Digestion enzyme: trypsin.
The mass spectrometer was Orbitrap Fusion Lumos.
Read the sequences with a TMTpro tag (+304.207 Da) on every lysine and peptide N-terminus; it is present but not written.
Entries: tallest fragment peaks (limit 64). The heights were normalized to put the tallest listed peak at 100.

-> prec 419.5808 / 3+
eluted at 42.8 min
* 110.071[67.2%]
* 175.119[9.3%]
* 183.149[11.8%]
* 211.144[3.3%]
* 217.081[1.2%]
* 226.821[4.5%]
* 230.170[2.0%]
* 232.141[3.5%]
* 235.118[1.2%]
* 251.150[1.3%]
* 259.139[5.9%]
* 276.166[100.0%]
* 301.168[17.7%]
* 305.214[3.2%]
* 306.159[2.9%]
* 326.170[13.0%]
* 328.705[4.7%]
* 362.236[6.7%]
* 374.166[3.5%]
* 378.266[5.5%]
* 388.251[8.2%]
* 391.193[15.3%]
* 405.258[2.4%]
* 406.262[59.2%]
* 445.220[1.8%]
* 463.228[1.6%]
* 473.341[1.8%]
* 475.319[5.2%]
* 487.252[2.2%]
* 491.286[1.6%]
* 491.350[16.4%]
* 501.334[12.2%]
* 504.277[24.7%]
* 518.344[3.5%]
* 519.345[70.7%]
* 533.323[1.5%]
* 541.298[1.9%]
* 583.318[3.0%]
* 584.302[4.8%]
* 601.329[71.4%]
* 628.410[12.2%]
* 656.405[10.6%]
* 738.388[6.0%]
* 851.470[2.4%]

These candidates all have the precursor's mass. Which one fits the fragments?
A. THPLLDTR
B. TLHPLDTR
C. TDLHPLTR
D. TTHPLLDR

Best fit: B
The matched b and y ions number 7 for A, 13 for B, 5 for C and 3 for D.

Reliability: 99%
Interpreted peaks:
* 110.071 = H immonium
* 175.119 = y1
* 183.149 = PL-CO internal
* 211.144 = PL internal
* 217.081 = DT internal
* 235.118 = HP internal
* 251.150 = LH internal
* 259.139 = y2-NH3
* 276.166 = y2
* 301.168 = y5++
* 305.214 = cleaved tag
* 326.170 = PLD internal
* 328.705 = b3++
* 374.166 = y3-NH3
* 378.266 = a1
* 391.193 = y3
* 406.262 = b1
* 463.228 = HPLD internal
* 487.252 = y4-NH3
* 491.286 = b6++
* 491.350 = a2
* 501.334 = b2-H2O
* 504.277 = y4
* 519.345 = b2
* 583.318 = y5-H2O
* 584.302 = y5-NH3
* 601.329 = y5
* 628.410 = a3
* 656.405 = b3
* 738.388 = y6
* 851.470 = y7